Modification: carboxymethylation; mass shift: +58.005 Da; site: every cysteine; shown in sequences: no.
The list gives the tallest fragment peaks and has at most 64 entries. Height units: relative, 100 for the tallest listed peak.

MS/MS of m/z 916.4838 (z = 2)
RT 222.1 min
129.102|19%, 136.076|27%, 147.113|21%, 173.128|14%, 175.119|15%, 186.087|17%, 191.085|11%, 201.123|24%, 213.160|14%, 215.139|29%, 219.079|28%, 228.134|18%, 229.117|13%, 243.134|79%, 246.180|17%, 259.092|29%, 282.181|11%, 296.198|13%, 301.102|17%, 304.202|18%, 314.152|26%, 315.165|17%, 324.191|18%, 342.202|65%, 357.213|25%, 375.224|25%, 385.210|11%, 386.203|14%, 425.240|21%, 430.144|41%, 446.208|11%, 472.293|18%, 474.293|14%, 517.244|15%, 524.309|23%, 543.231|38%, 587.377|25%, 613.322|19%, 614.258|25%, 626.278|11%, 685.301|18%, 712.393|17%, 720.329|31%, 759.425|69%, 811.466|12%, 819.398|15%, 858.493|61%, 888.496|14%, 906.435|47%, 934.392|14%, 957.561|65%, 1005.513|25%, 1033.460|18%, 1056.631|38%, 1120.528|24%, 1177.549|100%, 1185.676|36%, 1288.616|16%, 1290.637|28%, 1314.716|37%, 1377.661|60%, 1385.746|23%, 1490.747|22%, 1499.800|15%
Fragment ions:
175.119	y1 +R
472.293	y4 +PSL
720.329	y6 +SC
819.398	y7 +V
906.435	y8 +S
1005.513	y9 +V
1120.528	y10 +D
1177.549	y11 +G
1290.637	y12 +I
1377.661	y13 +S
1490.747	y14 +I
243.134	b2 +EL
342.202	b3 +V
324.191	b3-H2O
524.309	b5-H2O
215.139	a2
385.210	int. IGDV
Candidate: ELVISIGDVSVSCPSLR (0.90)
Modifications: only the fixed ones
Calculated monoisotopic mass: 1830.9397 Da
Precursor mass error: +7.3 ppm
Backbone bonds with an ion: 12 of 16
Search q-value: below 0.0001
Order taken from the database: E1-L2, S12-C13, P14-L16
Probable co-eluting peptide: MSINAEEVVVGDLVEVK (2+, m/z 915.98): y1 147.113, b2 219.079, y2 246.180, y3 375.224, b4 446.208, y4 474.293, b5 517.244, y5 587.377, y7 759.425, y8 858.493, y9 957.561, y10 1056.631, y11 1185.676, y12 1314.716, y13 1385.746, y14 1499.800

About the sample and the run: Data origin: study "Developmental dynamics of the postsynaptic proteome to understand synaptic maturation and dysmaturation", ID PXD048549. Species listed for the study: Callithrix jacchus and Mus musculus. The sample: health: normal; time: adult; extract: postsynaptic density fraction. The sample was digested using trypsin. MS2 spectra: HCD, acquired on Q Exactive HF-X.